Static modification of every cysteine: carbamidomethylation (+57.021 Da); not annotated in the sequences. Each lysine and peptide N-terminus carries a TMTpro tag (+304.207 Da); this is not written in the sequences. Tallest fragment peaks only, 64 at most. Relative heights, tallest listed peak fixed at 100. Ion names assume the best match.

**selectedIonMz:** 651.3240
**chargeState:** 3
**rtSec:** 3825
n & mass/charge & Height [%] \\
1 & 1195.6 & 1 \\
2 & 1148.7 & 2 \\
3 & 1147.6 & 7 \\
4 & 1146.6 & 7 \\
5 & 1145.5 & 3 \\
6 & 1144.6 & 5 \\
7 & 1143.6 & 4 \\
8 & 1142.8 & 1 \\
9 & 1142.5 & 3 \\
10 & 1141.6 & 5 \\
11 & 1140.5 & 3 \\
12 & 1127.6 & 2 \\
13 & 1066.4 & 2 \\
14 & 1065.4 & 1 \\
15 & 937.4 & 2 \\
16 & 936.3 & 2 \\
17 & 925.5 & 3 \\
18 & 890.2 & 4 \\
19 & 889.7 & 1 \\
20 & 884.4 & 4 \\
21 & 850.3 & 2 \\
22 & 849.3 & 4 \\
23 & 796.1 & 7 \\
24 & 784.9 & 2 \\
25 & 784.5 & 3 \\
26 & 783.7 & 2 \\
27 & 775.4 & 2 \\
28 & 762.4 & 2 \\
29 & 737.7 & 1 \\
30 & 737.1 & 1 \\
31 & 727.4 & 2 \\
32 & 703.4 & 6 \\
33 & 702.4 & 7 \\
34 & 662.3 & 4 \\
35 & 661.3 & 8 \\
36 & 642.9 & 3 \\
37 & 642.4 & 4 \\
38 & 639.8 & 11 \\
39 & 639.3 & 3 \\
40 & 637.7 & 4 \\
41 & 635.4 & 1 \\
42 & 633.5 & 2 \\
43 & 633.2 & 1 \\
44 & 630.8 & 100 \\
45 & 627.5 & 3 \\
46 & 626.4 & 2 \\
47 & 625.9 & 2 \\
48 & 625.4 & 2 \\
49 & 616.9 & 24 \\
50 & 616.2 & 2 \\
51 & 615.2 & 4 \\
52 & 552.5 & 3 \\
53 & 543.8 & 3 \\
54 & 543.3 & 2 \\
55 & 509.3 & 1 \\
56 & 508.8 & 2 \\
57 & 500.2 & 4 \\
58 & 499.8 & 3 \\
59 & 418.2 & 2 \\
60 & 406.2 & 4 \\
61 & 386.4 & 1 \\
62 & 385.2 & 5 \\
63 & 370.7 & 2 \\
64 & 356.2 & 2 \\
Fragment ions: 616.9: b9-H2O++; 661.3: b4+; 702.4: y6+; 385.2: y3+; 849.3: y7+; 500.2: y4+; 406.2: b1+; 662.3: b4+ M+1; 508.8: b7++; 625.9: b9++; 850.3: y7+ M+1; 1065.4: y9+; 386.4: y3+ M+1
Leading candidate: TPGTPEESFSDDPLR 90%
PTMs: only the fixed ones | Share of listed intensity explained: 22% | Bond coverage: 8 of 14 | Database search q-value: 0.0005 | From protein: tRNA nucleotidyltransferase (KY5_4047c, A0A291QC85) | Location: 169-183 | Species: Streptomyces formicae | Measured neutral mass: 1950.950 Da | Residues whose order the peaks leave open: P2-T4, P5-E6, S10-D11, P13-R15

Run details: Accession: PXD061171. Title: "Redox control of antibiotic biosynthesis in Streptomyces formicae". Organism(s): Streptomyces formicae. Experimental condition: material: whole-cell biomass; medium: SFM agar; time: 5 days growth. The peptides result from digestion with trypsin. Instrument: Orbitrap Eclipse (fragmentation by CID). Fragment m/z values are accurate only to about 0.5.